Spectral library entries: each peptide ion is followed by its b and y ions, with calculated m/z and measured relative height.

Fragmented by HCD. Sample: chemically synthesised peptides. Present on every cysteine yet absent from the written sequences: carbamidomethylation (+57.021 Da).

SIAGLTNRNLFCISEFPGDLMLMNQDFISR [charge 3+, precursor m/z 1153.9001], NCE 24
175.119 73 y1
201.123 48 b2
262.151 264 y2
272.160 23 b3
329.182 17 b4
375.235 145 y3
383.198 93 y6^2+
442.266 28 b5
520.796 29 b10^2+
522.303 136 y4
594.330 33 b11^2+
627.802 20 y10^2+
674.346 240 b12^2+
730.888 207 b13^2+
765.389 254 y6
774.404 142 b14^2+
813.458 20 b8
818.895 999 y14^2+
838.925 200 b15^2+
879.432 422 y7
892.429 309 y15^2+
912.459 196 b16^2+
927.501 34 b9
956.950 16 y16^2+
989.496 25 b18^2+
1000.466 53 y17^2+
1010.472 431 y8
1040.585 166 b10
1047.010 54 b19^2+
1103.552 112 b20^2+
1123.556 370 y9
1137.024 24 y19^2+
1169.072 60 b21^2+
1187.653 215 b11
1225.614 66 b22^2+
1254.597 229 y10
1291.134 25 b23^2+
1347.684 92 b12
1367.681 84 y11
1460.768 148 b13
1482.708 34 y12
1539.729 62 y13
1547.800 34 b14
1636.782 548 y14
1676.842 103 b15
1823.911 203 b16
1999.925 23 y17

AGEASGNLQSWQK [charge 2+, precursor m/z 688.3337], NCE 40
129.066 708 b2
147.113 261 y1
258.108 999 b3
275.171 302 y2
329.146 101 b4
416.178 22 b5
461.251 357 y3
548.283 645 y4
676.341 216 y5
700.326 35 b8
789.425 148 y6
903.468 72 y7
960.490 207 y8
1047.522 205 y9
1118.559 71 y10

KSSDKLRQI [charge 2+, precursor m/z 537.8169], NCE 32
216.134 78 b2
260.160 27 y2
303.166 24 b3
329.224 28 y5^2+
416.262 86 y3
418.193 152 b4
430.253 92 y7^2+
472.270 93 b8^2+
473.769 326 y8^2+
546.288 31 b5
657.441 324 y5
772.468 150 y6
815.473 59 b7
859.500 466 y7
946.532 999 y8

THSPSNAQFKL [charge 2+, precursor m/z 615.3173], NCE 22
132.102 12 y1
239.114 891 b2
260.197 98 y2
326.146 416 b3
407.265 67 y3
412.188 18 b8^2+
549.770 163 b10^2+
564.793 122 y10^2+
624.274 27 b6
695.311 39 b7
807.436 24 y7
823.369 112 b8
904.489 503 y8
970.438 223 b9
991.521 999 y9

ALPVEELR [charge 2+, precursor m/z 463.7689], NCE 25
175.119 5 y1
185.128 52 b2
282.181 3 b3
288.203 6 y2
323.182 1 y5^2+
371.708 999 y6^2+
381.250 1 b4
417.246 12 y3
428.250 7 y7^2+
546.288 110 y4
639.335 1 b6
645.357 48 y5
742.409 211 y6

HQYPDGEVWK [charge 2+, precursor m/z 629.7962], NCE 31
147.113 329 y1
266.125 967 b2
333.192 593 y2
415.706 119 y7^2+
429.188 470 b3
432.261 194 y3
618.325 346 y5
641.268 134 b5
698.289 62 b6
733.352 79 y6
827.332 408 b7
830.404 910 y7
926.400 473 b8
993.468 999 y8
1112.480 121 b9
1121.526 156 y9